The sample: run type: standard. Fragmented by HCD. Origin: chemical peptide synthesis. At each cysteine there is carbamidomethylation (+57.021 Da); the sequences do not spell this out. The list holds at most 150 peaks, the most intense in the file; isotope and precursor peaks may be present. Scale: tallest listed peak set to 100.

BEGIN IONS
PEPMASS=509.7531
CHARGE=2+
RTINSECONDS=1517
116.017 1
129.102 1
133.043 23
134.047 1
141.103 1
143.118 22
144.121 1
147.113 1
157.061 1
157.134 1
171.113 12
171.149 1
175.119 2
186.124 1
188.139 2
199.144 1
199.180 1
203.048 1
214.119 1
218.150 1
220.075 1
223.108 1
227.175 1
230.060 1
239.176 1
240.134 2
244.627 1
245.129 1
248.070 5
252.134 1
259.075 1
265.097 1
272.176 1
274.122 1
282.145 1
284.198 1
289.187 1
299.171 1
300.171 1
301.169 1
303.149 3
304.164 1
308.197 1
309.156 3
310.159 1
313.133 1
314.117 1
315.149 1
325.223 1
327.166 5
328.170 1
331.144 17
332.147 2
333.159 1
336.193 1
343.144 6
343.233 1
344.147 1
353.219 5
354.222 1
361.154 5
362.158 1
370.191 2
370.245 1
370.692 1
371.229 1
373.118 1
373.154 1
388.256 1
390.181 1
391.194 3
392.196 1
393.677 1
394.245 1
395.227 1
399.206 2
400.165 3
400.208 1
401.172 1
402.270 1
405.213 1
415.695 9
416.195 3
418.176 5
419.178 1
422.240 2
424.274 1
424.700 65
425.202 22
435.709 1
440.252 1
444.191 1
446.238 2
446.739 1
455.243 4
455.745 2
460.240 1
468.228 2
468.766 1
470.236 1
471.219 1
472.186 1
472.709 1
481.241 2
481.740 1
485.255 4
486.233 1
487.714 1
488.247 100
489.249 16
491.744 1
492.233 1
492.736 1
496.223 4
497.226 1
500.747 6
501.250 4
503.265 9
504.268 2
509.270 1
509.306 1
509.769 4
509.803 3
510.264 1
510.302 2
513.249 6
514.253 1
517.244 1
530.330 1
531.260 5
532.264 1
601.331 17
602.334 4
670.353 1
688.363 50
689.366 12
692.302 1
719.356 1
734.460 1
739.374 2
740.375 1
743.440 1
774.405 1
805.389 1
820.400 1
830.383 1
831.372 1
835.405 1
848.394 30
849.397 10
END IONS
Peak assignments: 133.043 = immonium C(cam), 134.047 = immonium C(cam) M+1, 143.118 = a2, 144.121 = a2 M+1, 171.113 = b2, 175.119 = y1, 220.075 = CS-CO internal, 230.060 = CS-H2O internal, 244.627 = y4^2+, 245.129 = y4^2+ M+1, 248.070 = CS internal, 274.122 = LC internal, 301.169 = y5^2+, 303.149 = a3, 304.164 = y2, 313.133 = b3-H2O, 331.144 = b3, 332.147 = b3 M+1, 343.144 = LCS-H2O internal, 344.147 = LCS-H2O internal M+1, 361.154 = LCS internal, 362.158 = LCS internal M+1, 390.181 = a4, 391.194 = y3, 392.196 = y3 M+1, 400.165 = b4-H2O, 401.172 = b4-H2O M+1, 415.695 = y7-H2O^2+, 416.195 = y7-H2O^2+ M+1, 418.176 = b4, 419.178 = b4 M+1, 424.700 = y7^2+, 425.202 = y7^2+ M+1, 470.236 = y4-H2O, 471.219 = y4-NH3, 481.241 = y8^2+, 481.740 = y8^2+ M+1, 488.247 = y4, 489.249 = y4 M+1, 500.747 = p-H2O^2+, 501.250 = p-H2O^2+ M+1, 503.265 = a5, 504.268 = a5 M+1, 513.249 = b5-H2O, 514.253 = b5-H2O M+1, 531.260 = b5, 532.264 = b5 M+1, 601.331 = y5, 602.334 = y5 M+1, 670.353 = y6-H2O, 688.363 = y6, 689.366 = y6 M+1, 830.383 = y7-H2O, 831.372 = y7-NH3, 848.394 = y7, 849.397 = y7 M+1
Rank 1: GLCSLPSER (prob. 99%)
Elemental formula: C41H71N13O15S | Precursor mass error: +0.3 ppm | Cleavages seen: 8 of 8